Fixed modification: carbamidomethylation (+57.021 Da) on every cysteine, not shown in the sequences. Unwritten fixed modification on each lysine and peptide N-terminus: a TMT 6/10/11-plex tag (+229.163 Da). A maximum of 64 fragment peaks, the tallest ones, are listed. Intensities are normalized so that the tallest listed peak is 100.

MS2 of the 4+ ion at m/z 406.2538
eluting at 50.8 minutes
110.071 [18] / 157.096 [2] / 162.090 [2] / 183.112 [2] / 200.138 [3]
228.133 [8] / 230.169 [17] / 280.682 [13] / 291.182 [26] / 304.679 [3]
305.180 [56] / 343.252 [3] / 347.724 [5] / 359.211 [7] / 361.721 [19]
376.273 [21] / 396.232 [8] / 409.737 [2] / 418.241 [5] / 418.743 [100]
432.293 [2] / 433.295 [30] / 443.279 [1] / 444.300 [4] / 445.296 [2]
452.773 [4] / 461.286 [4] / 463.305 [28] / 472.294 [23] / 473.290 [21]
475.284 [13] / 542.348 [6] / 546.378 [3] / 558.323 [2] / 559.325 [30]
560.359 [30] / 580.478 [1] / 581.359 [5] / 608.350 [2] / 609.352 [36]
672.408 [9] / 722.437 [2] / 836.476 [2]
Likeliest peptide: ELHINLIPSK - high
Molecular formula: C69[13C]8H130N16[15N]2O19; Mass error: -6.6 ppm; Explained intensity: 72%; Precursor neutral mass: 1620.986 Da
Ions assigned:
110.071 [18] "Imm-H" / 157.096 [2] "?" / 162.090 [2] "?" / 183.112 [2] "?" / 200.138 [3] "internal IN-CO"
228.133 [8] "internal IN" / 230.169 [17] "tag ion" / 280.682 [13] "y3^2" / 291.182 [26] "?" / 304.679 [3] "?"
305.180 [56] "b3^2" / 343.252 [3] "?" / 347.724 [5] "?" / 359.211 [7] "b1" / 361.721 [19] "b4^2"
376.273 [21] "y1" / 396.232 [8] "?" / 409.737 [2] "b5-H2O^2" / 418.241 [5] "?" / 418.743 [100] "b5^2"
432.293 [2] "?" / 433.295 [30] "?" / 443.279 [1] "?" / 444.300 [4] "a2" / 445.296 [2] "y2-H2O"
452.773 [4] "?" / 461.286 [4] "?" / 463.305 [28] "y2" / 472.294 [23] "b2" / 473.290 [21] "?"
475.284 [13] "b6^2" / 542.348 [6] "y3-H2O" / 546.378 [3] "?" / 558.323 [2] "?" / 559.325 [30] "?"
560.359 [30] "y3" / 580.478 [1] "?" / 581.359 [5] "a3" / 608.350 [2] "?" / 609.352 [36] "b3"
672.408 [9] "?" / 722.437 [2] "b4" / 836.476 [2] "b5"

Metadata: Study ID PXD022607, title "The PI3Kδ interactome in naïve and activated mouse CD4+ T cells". The sample is from Mus musculus. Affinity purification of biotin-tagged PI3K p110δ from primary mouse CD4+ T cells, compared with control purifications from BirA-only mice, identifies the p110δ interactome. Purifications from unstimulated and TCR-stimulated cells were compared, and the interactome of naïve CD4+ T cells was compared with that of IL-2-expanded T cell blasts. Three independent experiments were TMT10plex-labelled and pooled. The sample: material: CD4+ T cell blasts; extract: streptavidin affinity purification; mixed: p110δ-AviTag vs control pull-down, unstimulated vs TCR-stimulated. Proteolysis was carried out with trypsin. How were the spectra acquired? On Q Exactive Plus, using HCD.